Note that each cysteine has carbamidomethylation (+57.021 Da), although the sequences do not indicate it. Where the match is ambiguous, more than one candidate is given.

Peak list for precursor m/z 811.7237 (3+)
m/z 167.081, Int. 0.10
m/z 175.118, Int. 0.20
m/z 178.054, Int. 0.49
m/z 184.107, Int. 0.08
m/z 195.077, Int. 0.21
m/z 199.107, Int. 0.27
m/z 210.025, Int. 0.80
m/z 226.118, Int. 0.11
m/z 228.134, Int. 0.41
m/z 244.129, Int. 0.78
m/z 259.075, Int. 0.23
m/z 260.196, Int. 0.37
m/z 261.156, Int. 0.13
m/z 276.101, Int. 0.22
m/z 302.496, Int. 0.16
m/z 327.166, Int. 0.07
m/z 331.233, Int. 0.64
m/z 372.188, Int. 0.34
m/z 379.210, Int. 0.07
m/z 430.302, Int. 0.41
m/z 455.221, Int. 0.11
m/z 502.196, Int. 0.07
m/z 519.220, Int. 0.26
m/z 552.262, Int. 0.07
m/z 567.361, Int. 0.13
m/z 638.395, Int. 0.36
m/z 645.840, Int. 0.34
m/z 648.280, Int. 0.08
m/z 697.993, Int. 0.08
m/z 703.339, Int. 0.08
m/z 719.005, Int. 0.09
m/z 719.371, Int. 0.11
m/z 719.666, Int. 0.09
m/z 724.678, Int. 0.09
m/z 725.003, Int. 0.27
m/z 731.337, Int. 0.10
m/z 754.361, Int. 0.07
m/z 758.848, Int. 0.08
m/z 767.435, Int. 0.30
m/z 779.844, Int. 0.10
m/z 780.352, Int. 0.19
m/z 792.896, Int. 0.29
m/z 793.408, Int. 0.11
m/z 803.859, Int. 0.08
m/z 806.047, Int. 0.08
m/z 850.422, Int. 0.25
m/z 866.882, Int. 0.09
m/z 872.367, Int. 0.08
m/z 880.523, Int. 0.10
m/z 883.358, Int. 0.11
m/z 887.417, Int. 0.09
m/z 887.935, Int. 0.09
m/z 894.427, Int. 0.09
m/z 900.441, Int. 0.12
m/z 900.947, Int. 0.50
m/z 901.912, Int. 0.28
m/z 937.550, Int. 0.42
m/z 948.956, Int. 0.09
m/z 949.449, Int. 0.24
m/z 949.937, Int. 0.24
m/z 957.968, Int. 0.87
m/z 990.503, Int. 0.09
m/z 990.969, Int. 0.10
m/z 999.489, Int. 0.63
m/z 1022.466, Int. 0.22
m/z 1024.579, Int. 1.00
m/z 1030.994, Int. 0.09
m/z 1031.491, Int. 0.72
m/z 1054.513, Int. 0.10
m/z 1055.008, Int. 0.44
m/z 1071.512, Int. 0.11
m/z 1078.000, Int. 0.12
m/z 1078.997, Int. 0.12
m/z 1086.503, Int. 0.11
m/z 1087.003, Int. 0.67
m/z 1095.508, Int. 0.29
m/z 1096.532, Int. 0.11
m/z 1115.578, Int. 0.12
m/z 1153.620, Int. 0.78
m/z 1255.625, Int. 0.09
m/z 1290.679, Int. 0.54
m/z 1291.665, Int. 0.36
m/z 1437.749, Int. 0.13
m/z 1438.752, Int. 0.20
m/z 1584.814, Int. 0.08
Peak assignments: 226.12 b(3)-H2O | 228.13 internal VQ | 244.13 b(3) | 260.20 y(2) | 276.10 internal QM[Oxidation] | 331.23 y(3) | 372.19 b(4) | 379.21 internal AHVA | 430.30 y(4) | 455.22 b(5)-CH4SO | 502.20 b(5)-NH3 | 519.22 b(5) | 567.36 y(5) | 638.40 y(6) | 645.84 y(12)^2+ | 719.37 y(13)^2+ | 767.44 y(7) | 806.05 parent-NH3^3+ | 850.42 y(15)^2+ | 880.52 y(8) | 900.95 y(16)^2+ | 937.55 y(9) | 948.96 y(17)-H2O^2+ | 949.45 y(17)-NH3^2+ | 957.97 y(17)^2+ | 999.49 y(18)-CH4SO^2+ | 1024.58 y(10) | 1031.49 y(18)^2+ | 1086.50 y(19)-H2O^2+ | 1087.00 y(19)-NH3^2+ | 1095.51 y(19)^2+ | 1153.62 y(11) | 1290.68 y(12) | 1437.75 y(13) | 1438.75 y(13) iso1 | 1584.81 y(14)
Leading candidate: SGVQM[Oxidation]NTN[Deamidated]FFHESGLEAHVALK - 0.98
Modifications: oxidation on M5 and deamidation on N8; Chemical formula: C106H161N29O35S; Calculated monoisotopic mass: 2432.1431 Da; Share of listed intensity explained: 62%; Bond coverage: 18 of 21; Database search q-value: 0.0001; Taxon: Homo sapiens; Precursor neutral mass: 2432.149 Da

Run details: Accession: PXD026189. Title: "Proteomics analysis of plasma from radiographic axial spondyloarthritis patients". The sample derives from Homo sapiens. The proteins underwent trypsin digestion. For these measurements the instrument was Q Exactive HF.